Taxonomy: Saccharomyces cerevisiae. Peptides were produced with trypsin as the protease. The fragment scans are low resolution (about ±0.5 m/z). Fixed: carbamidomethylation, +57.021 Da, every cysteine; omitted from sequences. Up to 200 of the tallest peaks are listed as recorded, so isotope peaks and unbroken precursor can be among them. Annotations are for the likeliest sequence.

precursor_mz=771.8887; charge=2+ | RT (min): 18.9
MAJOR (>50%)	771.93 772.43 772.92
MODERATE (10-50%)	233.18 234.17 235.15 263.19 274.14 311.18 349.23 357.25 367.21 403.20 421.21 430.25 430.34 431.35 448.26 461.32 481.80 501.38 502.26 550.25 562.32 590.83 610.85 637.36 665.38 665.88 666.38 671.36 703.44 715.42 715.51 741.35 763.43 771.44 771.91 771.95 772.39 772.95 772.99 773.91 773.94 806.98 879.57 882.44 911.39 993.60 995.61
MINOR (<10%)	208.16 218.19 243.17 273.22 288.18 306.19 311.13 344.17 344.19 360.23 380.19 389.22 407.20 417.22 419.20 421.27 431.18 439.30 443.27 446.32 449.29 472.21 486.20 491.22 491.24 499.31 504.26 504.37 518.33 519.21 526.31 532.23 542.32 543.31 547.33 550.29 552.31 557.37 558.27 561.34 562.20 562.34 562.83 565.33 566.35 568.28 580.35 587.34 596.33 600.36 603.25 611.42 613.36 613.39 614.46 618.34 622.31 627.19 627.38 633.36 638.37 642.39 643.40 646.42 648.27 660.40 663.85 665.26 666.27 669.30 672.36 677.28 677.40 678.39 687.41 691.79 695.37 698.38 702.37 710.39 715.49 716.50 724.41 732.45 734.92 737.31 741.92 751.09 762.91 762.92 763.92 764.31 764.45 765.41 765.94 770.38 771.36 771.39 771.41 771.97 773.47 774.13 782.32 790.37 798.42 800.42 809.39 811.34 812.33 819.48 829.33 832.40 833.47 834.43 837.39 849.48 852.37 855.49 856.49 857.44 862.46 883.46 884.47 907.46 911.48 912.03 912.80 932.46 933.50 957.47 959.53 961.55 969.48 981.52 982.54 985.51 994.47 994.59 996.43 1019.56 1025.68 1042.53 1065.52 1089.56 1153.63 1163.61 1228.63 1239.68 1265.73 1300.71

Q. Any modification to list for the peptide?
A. None to report.

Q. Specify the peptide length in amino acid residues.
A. 14 residues.

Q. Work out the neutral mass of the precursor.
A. 1541.763 Da = 2 × (m/z − 1.00728).

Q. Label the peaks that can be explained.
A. 430.34 y4, 501.38 y5 +A, 614.46 y6 +L, 715.51 y7 +T, 993.60 y9 +DY, 235.15 b2 +FS, 306.19 b3 +A, 421.21 b4 +D, 550.25 b5 +E, 665.38 b6 +D, 1042.53 b9 +YTL, 288.18 b3-H2O, 403.20 b4-H2O, 532.23 b5-H2O, 911.39 b8-H2O, 762.92 prec-H2O 2+, 431.18 y4 13C, 716.50 y7 13C, 994.47 y9 13C

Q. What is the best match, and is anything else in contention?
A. FSADEDYTLAIAVK
Estimated confidence: confident, 99%
Other contenders: none found

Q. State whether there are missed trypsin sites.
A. There are none.

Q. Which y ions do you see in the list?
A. y4, y5, y6, y7 and y9.

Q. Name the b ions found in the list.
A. b2, b3, b4, b5, b6 and b9.

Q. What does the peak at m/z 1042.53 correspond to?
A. The peak at m/z 1042.53 is assigned to b9, which represents the first 9 residues (FSADEDYTL), charge 1+.